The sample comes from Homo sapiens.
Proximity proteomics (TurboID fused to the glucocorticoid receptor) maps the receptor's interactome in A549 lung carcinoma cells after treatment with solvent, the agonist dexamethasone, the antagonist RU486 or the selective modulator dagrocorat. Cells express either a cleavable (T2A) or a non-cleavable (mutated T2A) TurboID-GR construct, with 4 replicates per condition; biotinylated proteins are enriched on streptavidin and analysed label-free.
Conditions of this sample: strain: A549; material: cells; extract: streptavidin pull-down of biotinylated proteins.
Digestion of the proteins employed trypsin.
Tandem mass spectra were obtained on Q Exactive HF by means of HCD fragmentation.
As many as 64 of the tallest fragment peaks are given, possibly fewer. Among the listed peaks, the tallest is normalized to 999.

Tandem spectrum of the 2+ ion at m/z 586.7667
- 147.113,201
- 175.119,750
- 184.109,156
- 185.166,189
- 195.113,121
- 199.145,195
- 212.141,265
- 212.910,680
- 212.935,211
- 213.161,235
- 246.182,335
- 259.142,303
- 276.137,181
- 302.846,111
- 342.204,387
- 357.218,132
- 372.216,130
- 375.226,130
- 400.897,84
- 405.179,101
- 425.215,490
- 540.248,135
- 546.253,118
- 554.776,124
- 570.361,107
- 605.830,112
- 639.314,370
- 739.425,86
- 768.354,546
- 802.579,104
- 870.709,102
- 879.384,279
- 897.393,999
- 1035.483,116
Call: M[+15.9949]KEEVDSYR
Estimated confidence: 99%
Could also be: none
Modifications: oxidation on M1
Calculated monoisotopic mass: 1171.5179 Da
Error: +0.8 ppm
Explained intensity: 48%
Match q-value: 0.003
Protein match: Acetyl-CoA carboxylase 2 (ACACB, O00763)
Species: Homo sapiens
Specificity: one end was not made by the enzyme
Order taken from the database: M1-K2, S7-Y8
Labelled peaks: 175.119 -> y1; 212.141 -> b2-64; 276.137 -> b2; 405.179 -> b3; 425.215 -> y3; 540.248 -> y4; 639.314 -> y5; 768.354 -> y6; 879.384 -> y7-18; 897.393 -> y7